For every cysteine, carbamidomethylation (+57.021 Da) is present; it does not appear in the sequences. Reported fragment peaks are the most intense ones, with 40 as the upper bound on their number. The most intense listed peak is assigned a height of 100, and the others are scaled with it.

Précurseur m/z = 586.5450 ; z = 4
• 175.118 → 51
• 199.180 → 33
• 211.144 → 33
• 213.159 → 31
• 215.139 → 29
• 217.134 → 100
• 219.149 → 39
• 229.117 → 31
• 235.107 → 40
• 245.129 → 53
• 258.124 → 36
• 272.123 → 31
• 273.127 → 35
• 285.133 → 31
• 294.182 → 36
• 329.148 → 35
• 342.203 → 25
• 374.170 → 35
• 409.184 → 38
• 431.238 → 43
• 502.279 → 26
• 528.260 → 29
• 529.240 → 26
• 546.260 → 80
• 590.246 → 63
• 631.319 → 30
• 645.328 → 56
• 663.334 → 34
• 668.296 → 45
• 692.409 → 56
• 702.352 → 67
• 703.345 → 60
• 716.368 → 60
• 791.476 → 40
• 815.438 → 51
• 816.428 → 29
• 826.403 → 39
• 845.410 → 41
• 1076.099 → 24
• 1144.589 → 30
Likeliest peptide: YKEELYPFESEIIAEAHFK (99%)
PTMs: none
Molecular formula: C111H159N23O33
Share of listed intensity explained: 35%
Bond coverage: 9 of 18
Organism: Madurella mycetomatis
Residues whose order the peaks leave open: Y1-L5, P7-E9, S10-I12, F18-K19
Assigned peaks: int. AEA at 272.12; y2 at 294.18; int. PFE at 374.17; int. AEAH at 409.18; y3 at 431.24; y4 at 502.28; int. PFESE at 590.25; y5 at 631.32; b5-H2O at 645.33; b5 at 663.33; y6 at 702.35; y7 at 815.44; b6 at 826.40; y10 at 1144.59

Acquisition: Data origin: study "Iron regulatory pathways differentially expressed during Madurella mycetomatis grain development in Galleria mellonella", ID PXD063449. Source organism: Madurella mycetomatis. Cleaved with trypsin. Precursors were fragmented using HCD; instrument: Q Exactive.